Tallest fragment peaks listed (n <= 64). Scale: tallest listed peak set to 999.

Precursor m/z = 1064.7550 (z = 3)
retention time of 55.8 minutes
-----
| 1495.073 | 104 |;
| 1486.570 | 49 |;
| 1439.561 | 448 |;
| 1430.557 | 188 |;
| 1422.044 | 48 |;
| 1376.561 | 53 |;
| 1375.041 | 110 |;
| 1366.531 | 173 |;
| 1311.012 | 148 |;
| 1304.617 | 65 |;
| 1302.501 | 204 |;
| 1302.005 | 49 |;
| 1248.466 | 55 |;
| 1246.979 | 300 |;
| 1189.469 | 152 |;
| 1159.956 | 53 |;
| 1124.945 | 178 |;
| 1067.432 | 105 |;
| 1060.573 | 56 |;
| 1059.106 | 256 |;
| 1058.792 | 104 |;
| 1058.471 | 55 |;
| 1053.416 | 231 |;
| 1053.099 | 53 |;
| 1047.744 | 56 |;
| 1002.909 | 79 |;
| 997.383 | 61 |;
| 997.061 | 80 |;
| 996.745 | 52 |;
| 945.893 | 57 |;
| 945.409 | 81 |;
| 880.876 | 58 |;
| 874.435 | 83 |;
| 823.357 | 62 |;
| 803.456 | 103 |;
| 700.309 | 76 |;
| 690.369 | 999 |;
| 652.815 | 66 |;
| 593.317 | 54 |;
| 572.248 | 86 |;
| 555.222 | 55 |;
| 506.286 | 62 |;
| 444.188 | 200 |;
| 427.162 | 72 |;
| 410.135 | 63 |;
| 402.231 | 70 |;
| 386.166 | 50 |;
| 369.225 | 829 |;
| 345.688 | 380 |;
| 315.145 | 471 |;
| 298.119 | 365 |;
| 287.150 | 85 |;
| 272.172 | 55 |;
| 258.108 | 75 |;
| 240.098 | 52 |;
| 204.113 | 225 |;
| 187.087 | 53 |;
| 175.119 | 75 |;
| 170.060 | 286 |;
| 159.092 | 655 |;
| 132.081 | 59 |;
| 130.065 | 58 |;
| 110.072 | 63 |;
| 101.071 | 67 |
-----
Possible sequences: {"WQEQQDEDEDEDED(-18.01)DEDEQIPSHPPR": "30%", "WQEQQDEDEDEDEDD(-18.01)EDEQIPSHPPR": "30%", "WQEQQDEDEDEDE(-18.01)DDEDEQIPSHPPR": "25%", "WQEQQDEDEDED(-18.01)EDDEDEQIPSHPPR": "5%"}
The doubt is over which residue is modified.
Observed mass: 3191.243 Da
Ions assigned for the leading candidate:
- y1+, 175.119
- y2+, 272.172
- y3+, 369.225
- y4+, 506.286
- y5+, 593.317
- y6+, 690.369
- y6++, 345.688
- y7+, 803.456
- y7++, 402.231
- y11+, 1304.617
- y11++, 652.815
- y14++, 823.357
- y15++, 880.876
- y17++, 1002.909
- y18++, 1067.432
- y19++, 1124.945
- y20++, 1189.469
- y21++, 1246.979
- y22++, 1311.012
- y23++, 1375.041
- y24++, 1439.561
- b2+, 315.145
- b3+, 444.188
- b4+, 572.248
- b5+, 700.309
- y22-H2O++, 1302.005
- y22-NH3++, 1302.501
- y23-NH3++, 1366.531
- y24-H2O++, 1430.557
- y25-NH3++, 1495.073
- b2-NH3+, 298.119
- b3-NH3+, 427.162
- b4-NH3+, 555.222
- a2+, 287.150
- QE-H2O internal, 240.098
- QE internal, 258.108
- QEQ internal, 386.166
- imm. Q, 101.071
- imm. H, 110.072
- imm. W, 159.092

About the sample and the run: Sample details: material: tempeh; extract: SDS lysate, S-Trap tryptic peptides. Protease: trypsin. The mass spectrometer used was Orbitrap Exploris 480, with HCD as the fragmentation method.